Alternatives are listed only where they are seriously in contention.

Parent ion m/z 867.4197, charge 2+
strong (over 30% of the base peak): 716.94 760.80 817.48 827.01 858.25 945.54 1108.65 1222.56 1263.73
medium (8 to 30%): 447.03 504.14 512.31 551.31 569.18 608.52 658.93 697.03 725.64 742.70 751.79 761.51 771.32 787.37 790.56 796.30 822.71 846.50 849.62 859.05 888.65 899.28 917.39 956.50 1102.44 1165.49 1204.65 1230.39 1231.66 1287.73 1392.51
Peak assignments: 504.14 -> y(5), 817.48 -> y(8), 888.65 -> y(9), 945.54 -> y(10), 1108.65 -> y(11), 1165.49 -> y(12), 1222.56 -> y(13), 1392.51 -> y(15), 697.03 -> y(15) 2+, 725.64 -> y(16) 2+, 512.31 -> b(7), 569.18 -> b(8), 846.50 -> b(11), 917.39 -> b(12), 1102.44 -> b(14), 1287.73 -> b(16), 1204.65 -> y(13)-H2O, 551.31 -> b(8)-H2O, 608.52 -> b(9)-H2O, 771.32 -> b(10)-H2O, 956.50 -> b(13)-H2O, 858.25 -> p-H2O 2+
Possible sequences: {"AAAAGGLGGYGAGQQGSGQR": "99%"}
Modified residues: none
Elemental formula: C70H112N26O26
Theoretical neutral mass: 1732.8241 Da
Matched intensity: 63%
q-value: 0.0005
Residues whose order the peaks leave open: G6-L7, G13-Q14, S17-R20

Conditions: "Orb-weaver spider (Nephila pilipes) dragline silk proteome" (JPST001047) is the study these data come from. The sample originates from Nephila pilipes. Experimental condition: material: dragline silk. The digest was prepared with trypsin. Acquisition was done on LTQ Orbitrap. MS2 resolution: low (0.5 m/z tolerance).